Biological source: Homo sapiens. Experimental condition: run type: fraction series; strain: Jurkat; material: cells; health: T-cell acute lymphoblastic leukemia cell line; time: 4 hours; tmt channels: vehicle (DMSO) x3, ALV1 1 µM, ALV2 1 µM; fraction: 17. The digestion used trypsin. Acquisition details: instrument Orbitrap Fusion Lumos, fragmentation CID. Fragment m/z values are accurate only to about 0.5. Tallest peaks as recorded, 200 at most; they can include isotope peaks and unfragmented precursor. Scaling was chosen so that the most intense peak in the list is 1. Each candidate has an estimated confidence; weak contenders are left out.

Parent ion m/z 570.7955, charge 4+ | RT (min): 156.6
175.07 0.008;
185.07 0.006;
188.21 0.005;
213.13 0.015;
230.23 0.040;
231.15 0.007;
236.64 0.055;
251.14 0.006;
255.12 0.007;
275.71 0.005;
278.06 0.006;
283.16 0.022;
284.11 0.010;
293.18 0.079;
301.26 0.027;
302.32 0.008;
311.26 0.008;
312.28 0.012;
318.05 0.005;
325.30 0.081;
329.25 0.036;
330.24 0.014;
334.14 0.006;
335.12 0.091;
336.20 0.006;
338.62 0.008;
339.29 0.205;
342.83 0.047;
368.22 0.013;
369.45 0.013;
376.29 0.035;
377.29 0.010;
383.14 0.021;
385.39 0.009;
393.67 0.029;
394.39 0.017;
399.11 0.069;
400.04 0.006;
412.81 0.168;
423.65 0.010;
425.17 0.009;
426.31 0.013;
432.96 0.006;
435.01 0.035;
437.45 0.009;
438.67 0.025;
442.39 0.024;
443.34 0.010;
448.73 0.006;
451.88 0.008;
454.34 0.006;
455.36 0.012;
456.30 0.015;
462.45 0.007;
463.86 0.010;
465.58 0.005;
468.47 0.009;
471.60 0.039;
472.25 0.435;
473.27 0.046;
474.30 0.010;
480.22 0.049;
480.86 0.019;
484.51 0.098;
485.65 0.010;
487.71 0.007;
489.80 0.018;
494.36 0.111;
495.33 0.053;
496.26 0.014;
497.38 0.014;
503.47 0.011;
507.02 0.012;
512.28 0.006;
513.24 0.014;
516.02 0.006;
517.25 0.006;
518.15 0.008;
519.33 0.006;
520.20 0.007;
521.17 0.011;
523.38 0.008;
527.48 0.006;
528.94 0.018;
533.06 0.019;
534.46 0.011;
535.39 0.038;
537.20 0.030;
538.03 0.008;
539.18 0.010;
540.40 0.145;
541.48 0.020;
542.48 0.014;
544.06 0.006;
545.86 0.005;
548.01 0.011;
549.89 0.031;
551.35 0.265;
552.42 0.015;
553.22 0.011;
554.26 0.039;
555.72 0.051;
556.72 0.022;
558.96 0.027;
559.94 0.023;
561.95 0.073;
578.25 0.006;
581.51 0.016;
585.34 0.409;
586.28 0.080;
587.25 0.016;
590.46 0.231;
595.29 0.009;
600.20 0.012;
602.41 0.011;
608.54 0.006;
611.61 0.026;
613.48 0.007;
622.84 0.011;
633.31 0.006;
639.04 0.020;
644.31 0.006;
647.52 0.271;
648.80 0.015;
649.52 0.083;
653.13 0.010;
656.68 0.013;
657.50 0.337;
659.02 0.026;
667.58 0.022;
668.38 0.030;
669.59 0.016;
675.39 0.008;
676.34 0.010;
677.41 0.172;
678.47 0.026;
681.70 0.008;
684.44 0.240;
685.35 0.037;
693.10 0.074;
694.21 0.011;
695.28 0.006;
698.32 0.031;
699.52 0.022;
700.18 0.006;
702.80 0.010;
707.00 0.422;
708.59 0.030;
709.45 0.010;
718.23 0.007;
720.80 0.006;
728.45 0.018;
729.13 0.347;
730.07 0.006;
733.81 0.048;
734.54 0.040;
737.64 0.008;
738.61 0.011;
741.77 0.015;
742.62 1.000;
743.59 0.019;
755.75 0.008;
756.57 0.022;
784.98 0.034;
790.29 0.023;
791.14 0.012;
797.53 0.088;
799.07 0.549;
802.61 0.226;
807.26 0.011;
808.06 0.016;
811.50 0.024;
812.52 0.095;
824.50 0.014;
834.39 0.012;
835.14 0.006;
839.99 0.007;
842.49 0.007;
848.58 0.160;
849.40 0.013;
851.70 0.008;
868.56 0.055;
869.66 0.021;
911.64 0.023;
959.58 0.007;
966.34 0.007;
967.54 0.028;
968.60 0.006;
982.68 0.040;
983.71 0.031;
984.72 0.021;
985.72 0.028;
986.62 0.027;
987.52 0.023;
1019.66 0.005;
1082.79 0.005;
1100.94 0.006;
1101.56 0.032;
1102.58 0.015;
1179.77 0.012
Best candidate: (tmt)-YFHFYNPDVALVLHC(cam)R
Reliability: 0.99
Mods: a TMT 6/10/11-plex tag on the N-terminus and carbamidomethylation on C15 | Chemical formula: C105[13C]4H155N26[15N]O25S | Calculated monoisotopic mass: 2279.1513 Da | Error: +0.7 ppm | Explained intensity: 68% | Species: Homo sapiens | Observed mass: 2279.153 Da | Residues whose order the peaks leave open: Y1-F2, P7-D8, C15-R16
Peak identities:
335.12 → y2
339.29 → b3++
412.81 → b4++
472.25 → y3
473.27 → y3 isotope
484.51 → y8++
494.36 → b5++
540.40 → b2
541.48 → b2 isotope
551.35 → b6++
585.34 → y4
586.28 → y4 isotope
590.46 → y10++
647.52 → y11++
649.52 → b14+++ or a3
657.50 → b8++
677.41 → b3
678.47 → b3 isotope
684.44 → y5
685.35 → y5 isotope
707.00 → b9++
729.13 → y12++
742.62 → b10++
797.53 → y6
799.07 → b11++
802.61 → y13++
848.58 → b12++
868.56 → y7
869.66 → y7 isotope
967.54 → y8
968.60 → y8 isotope
1101.56 → b6
1102.58 → b6 isotope